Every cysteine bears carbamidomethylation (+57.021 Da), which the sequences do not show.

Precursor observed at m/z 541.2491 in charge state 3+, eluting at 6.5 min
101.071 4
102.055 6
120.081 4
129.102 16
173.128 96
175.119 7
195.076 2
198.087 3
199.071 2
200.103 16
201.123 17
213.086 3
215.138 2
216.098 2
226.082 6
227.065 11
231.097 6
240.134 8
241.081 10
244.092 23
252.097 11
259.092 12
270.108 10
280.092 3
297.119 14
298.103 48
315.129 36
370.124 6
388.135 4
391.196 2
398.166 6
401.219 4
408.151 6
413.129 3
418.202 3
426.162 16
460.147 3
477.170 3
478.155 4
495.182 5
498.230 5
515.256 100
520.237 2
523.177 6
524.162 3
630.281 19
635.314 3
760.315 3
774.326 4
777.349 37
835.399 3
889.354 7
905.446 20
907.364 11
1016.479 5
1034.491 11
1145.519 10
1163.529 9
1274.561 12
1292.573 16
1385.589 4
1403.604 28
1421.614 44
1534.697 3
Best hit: SLEEEEKFDPNER
Estimated confidence: very high
Not ruled out: none
Mods: none; Molecular formula: C68H104N18O28; Theoretical neutral mass: 1620.7267 Da; Error: -0.8 ppm; Bonds covered: 11 of 12; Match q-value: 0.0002; Order taken from the database: N11-E12
Fragment matches: 102.06 = immonium E; 120.08 = immonium F; 173.13 = a2; 175.12 = y1; 201.12 = b2; 213.09 = int DP; 216.10 = int NE-CO; 226.08 = int NE-H2O; 231.10 = int EE-CO; 241.08 = int EE-H2O; 244.09 = int NE; 259.09 = int EE; 370.12 = int EEE-H2O; 388.14 = int EEE; 391.20 = int KFD; 418.20 = y3; 498.23 = y4-NH3; 515.26 = y4; 520.24 = int EKFD; 630.28 = y5; 777.35 = y6; 905.45 = y7; 1016.48 = y8-H2O; 1034.49 = y8; 1145.52 = y9-H2O; 1163.53 = y9; 1274.56 = y10-H2O; 1292.57 = y10; 1403.60 = y11-H2O; 1421.61 = y11; 1534.70 = y12

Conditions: Proteins were digested with trypsin. Instrument of acquisition: Orbitrap Fusion Lumos.